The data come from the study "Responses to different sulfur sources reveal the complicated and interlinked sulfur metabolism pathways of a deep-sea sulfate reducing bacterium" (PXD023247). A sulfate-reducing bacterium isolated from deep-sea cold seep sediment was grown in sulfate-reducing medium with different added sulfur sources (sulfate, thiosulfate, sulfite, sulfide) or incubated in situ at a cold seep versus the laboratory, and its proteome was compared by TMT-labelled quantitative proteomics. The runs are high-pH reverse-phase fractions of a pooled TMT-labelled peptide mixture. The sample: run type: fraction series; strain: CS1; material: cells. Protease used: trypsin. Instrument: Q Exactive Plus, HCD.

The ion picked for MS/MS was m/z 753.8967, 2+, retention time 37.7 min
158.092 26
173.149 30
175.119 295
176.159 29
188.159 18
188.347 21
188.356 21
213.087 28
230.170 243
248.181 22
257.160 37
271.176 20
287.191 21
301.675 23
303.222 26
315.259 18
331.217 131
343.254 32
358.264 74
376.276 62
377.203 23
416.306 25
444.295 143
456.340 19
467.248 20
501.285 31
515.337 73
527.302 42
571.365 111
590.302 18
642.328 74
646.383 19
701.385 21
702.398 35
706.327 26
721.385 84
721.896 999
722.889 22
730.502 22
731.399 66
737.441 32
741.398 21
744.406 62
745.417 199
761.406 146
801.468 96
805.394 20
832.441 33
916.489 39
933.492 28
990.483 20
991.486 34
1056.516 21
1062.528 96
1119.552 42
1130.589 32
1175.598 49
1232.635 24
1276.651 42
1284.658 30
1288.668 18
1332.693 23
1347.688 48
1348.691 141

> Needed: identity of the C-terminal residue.
R = arginine.

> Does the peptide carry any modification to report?
Affirmative: a TMT 6/10/11-plex tag on the N-terminus and oxidation on M1.

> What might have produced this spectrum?
[TMT6plex]-M[Oxidation]VDDVPSMVLR, probability 0.99

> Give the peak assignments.
prec-CH4SO(2+) 721.90
y1 175.12
tag ion 230.17
y7 801.47
b4-CH4SO 642.33
b3-CH4SO 527.30
y8 916.49
y6 702.40
y10 1130.59
y4-NH3 501.29
b4 706.33
y1-NH3 158.09
b10 1332.69
b1 377.20
b5-CH4SO 741.40
b8-CH4SO 1056.52
b5 805.39
y2-NH3 271.18

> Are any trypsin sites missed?
Count: 0.

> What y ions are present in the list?
y1, y6, y7, y8 and y10.

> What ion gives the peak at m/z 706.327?
The ion b4 accounts for m/z 706.327: the first 4 residues (MVDD), charge 1+.